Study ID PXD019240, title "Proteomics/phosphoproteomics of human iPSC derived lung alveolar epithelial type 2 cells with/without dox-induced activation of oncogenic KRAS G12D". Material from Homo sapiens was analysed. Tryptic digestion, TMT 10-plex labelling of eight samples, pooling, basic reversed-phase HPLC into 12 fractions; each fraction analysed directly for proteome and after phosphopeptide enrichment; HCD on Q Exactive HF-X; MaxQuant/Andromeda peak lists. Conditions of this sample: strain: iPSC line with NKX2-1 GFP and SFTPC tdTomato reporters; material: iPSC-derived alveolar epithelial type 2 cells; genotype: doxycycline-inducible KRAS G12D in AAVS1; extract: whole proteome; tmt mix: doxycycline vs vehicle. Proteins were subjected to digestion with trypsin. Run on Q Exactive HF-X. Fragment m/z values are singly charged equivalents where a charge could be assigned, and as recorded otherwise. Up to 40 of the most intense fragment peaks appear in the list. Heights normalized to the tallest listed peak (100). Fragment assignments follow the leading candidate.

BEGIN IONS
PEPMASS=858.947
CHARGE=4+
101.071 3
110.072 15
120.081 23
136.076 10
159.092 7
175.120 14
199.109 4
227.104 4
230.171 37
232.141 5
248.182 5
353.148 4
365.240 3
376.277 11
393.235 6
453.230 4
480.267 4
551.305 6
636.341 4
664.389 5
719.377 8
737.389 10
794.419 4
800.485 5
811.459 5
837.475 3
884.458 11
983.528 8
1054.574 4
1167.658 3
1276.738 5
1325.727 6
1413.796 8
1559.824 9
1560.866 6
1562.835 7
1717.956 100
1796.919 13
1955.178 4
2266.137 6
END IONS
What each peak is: y1 175.120, y3 453.230, y12 1796.919, y17 2266.137, b3 636.341, b4 737.389, b5 884.458, b6 983.528, b8 1167.658, b4-H2O 719.377, Imm-Q 101.071, Imm-H 110.072, Imm-F 120.081, Imm-Y 136.076, tag ion 230.171
Ranking:
- (+229.16)-FMQTFVLAPEGSVPNK(+229.16)FYVHNDMFR - 90%
Explained intensity: 43%
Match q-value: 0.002
Protein: Ras GTPase-activating protein-binding protein 2 (G3BP2, Q9UN86)
Residues: 108-132
Protein's organism: Homo sapiens
Measured neutral mass: 3431.759 Da
Residues the ladder does not order: F1-Q3, L7-A8, P9-V13, P14-D22, M23-F24